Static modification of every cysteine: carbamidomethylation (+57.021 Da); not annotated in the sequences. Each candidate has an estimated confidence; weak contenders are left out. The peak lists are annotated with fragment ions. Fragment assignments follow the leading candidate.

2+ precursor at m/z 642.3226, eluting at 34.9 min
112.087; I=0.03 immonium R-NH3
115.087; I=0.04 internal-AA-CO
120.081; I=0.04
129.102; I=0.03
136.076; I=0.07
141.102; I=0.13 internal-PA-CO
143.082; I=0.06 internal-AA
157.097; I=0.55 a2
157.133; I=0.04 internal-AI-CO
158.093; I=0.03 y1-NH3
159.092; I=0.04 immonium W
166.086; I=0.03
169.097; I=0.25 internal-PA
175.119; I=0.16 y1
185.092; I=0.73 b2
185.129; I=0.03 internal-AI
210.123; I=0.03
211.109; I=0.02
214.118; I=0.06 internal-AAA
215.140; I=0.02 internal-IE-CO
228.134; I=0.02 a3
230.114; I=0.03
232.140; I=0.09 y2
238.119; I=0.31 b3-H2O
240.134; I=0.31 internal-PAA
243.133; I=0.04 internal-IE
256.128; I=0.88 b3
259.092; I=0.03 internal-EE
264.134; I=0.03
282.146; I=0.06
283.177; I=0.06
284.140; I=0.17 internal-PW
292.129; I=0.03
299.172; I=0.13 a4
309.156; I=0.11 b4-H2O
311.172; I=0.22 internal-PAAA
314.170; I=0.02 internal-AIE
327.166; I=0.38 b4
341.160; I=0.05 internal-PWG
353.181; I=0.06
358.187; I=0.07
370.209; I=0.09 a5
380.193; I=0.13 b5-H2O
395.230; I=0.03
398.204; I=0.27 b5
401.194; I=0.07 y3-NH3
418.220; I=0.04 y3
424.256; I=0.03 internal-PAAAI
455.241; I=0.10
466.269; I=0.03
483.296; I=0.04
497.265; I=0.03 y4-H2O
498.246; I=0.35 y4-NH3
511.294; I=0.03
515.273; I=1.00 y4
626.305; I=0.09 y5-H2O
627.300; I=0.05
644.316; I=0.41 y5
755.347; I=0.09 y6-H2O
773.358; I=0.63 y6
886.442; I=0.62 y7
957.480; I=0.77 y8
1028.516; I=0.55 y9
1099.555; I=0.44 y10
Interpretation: SPAAAIEEPWGR, 99%
Modifications: none
Molecular formula: C57H86N16O18
Theoretical neutral mass: 1282.6306 Da
Precursor mass error: +0.0 ppm
Share of listed intensity explained: 93%
Bonds covered: 10 of 11
Measured neutral mass: 1282.631 Da
Stretches of unproven order: S1-P2

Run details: Precursor fragmentation: HCD. Sample: chemically synthesised peptides.